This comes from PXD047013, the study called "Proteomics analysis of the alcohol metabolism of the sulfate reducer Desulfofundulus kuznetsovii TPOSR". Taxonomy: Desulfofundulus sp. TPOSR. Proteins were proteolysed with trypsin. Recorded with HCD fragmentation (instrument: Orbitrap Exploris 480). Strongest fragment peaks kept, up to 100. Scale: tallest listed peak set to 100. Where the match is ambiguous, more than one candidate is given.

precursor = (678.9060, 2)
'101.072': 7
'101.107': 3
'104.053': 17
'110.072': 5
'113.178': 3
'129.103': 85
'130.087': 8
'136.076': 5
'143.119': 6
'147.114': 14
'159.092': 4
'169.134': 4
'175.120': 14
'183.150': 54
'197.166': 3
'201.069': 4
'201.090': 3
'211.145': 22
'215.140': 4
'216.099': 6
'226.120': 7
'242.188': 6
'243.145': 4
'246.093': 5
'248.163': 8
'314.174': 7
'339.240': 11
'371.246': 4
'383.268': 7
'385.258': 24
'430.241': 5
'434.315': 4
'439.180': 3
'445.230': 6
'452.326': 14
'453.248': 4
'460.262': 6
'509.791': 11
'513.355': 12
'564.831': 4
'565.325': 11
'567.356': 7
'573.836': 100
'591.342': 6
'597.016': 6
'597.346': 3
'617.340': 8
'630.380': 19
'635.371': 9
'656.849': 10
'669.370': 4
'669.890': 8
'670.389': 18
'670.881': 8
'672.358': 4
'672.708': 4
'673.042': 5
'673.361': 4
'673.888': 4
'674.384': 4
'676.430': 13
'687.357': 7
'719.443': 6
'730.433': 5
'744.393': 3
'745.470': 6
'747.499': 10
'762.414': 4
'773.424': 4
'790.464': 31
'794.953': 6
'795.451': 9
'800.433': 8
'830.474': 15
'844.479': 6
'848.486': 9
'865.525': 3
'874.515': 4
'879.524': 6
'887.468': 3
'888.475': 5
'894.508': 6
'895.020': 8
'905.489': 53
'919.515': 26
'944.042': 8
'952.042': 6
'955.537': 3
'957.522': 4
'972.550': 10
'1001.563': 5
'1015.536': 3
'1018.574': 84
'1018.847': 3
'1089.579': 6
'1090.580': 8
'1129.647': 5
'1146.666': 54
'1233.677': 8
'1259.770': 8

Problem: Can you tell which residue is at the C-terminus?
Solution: Arginine, written R.

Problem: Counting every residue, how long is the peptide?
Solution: The peptide is 11 residues long.

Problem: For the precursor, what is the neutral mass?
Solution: By the relation M = (m/z − 1.00728) × 2, M is 1355.797 Da.

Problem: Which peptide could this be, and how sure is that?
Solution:
1. PIKLDNYKPLR, 99%

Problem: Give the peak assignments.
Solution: 175.120 y1+ | 385.258 y3+ | 513.355 y4+ | 790.464 y6+ | 905.489 y7+ | 453.248 y7++ | 1018.574 y8+ | 509.791 y8++ | 1146.666 y9+ | 573.836 y9++ | 1259.770 y10+ | 630.380 y10++ | 211.145 b2+ | 339.240 b3+ | 452.326 b4+ | 567.356 b5+ | 972.550 b8+ | 773.424 y6-NH3+ | 887.468 y7-H2O+ | 888.475 y7-NH3+ | 1001.563 y8-NH3+ | 1129.647 y9-NH3+ | 564.831 y9-H2O++ | 565.325 y9-NH3++ | 434.315 b4-H2O+ | 955.537 b8-NH3+ | 183.150 a2+ | 670.389 precursor-NH3++ | 242.188 IK internal | 101.107 imm(K) | 136.076 imm(Y)